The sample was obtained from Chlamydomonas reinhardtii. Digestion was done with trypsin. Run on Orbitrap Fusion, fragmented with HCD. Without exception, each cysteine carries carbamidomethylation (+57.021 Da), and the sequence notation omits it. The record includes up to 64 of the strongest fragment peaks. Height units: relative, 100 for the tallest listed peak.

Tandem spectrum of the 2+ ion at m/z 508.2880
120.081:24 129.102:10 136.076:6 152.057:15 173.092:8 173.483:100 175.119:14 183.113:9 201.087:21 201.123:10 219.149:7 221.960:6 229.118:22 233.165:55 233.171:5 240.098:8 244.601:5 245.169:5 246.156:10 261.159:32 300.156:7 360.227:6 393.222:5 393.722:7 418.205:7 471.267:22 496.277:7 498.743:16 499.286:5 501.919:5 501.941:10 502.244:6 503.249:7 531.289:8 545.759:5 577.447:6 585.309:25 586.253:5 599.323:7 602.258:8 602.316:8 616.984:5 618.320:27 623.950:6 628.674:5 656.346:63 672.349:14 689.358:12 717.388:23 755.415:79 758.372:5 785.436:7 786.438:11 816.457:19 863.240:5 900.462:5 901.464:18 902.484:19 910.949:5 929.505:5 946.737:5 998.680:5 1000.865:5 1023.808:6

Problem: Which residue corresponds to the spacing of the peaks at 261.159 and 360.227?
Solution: Gap 99.068: valine (V), residue mass 99.068.

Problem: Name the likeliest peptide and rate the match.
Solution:
* IFVANPAQR [very high, 99%]

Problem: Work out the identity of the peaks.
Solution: {"imm F": 120.081, "y1": 175.119, "a2": 233.165, "b2": 261.159, "b3": 360.227, "y4": 471.267, "prec-H2O²⁺": 499.286, "y5": 585.309, "y6": 656.346, "y7": 755.415, "y8": 902.484}
Likely also present: AEVVSLGDAR [z=2] - b2 201.087, y2 246.156, b3 300.156, y4 418.205, y5 531.289, y6 618.320, y7 717.388, y8 816.457